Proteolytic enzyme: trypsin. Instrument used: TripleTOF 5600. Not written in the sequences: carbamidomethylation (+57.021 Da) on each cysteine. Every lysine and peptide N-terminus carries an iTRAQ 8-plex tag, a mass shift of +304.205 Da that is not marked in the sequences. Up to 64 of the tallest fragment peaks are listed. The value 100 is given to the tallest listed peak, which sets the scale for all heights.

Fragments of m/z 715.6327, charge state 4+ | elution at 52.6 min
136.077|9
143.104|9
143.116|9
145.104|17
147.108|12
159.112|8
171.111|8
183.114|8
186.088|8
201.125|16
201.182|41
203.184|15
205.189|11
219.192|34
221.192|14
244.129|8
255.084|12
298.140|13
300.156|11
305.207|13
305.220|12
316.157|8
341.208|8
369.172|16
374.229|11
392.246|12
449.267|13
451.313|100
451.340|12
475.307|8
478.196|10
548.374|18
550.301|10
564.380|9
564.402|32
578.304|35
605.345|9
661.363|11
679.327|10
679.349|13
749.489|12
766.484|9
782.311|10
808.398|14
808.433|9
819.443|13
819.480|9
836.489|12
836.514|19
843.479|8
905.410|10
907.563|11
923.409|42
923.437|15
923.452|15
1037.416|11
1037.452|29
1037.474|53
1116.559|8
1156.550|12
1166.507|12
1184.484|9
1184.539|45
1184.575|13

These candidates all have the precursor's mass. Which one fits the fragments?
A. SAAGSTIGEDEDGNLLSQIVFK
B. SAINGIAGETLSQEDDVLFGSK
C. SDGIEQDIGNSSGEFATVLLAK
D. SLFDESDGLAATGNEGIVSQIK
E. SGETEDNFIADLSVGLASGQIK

Candidate E: SGETEDNFIADLSVGLASGQIK. Ion matches (b and y): 2 for A, 2 for B, 2 for C, 3 for D and 13 for E.

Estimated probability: 0.99
Fragment assignments:
244.129 int. SVG
300.156 int. IAD
392.246 b1
449.267 b2
451.313 y1
564.402 y2
578.304 b3
679.349 b4
749.489 y4
808.398 b5
819.480 y5-NH3
836.514 y5
905.410 b6-H2O
907.563 y6
923.437 b6
1037.474 b7
1156.550 a8
1166.507 b8-H2O
1184.539 b8